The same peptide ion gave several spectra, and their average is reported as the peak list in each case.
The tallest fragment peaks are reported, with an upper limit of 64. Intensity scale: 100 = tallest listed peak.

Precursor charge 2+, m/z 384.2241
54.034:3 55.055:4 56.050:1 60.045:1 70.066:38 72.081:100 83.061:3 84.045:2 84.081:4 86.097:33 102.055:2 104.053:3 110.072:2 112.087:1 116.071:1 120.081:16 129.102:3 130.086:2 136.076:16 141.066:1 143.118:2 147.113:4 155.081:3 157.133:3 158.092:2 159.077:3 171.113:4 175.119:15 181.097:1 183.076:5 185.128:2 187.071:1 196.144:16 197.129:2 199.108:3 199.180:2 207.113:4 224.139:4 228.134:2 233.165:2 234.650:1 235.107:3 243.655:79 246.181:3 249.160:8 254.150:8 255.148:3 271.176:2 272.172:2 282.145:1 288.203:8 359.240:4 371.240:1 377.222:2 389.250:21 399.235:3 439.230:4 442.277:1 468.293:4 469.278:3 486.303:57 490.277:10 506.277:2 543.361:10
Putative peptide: Q(pyro)AVPTLR
How sure: very high, 99%
PTMs: cyclisation to pyroglutamate on Q1
Chemical formula: C34H58N10O10
Cleavages seen: 5 of 6
From protein: DNA-directed RNA polymerase subunit beta (rpoB, P0A8V2)
Species: Escherichia coli
Order not shown by the fragments: Q1-A2
Peaks accounted for:
mz,ion
70.066,immonium P
72.081,immonium V
84.045,a1
86.097,immonium L/I
112.087,immonium R-NH3
143.118,int(AV-CO)
155.081,a2
158.092,y1-NH3
171.113,int(AV)
175.119,y1
181.097,int(PT-H2O)
183.076,b2
197.129,int(VP)
199.108,int(PT)
234.650,y4-H2O²⁺
243.655,y4²⁺
254.150,a3
255.148,a3 13C
271.176,y2-NH3
282.145,b3
288.203,y2
371.240,y3-H2O
389.250,y3
468.293,y4-H2O
469.278,y4-NH3
486.303,y4

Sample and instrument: Source organism: Escherichia coli. Acquired with HCD fragmentation.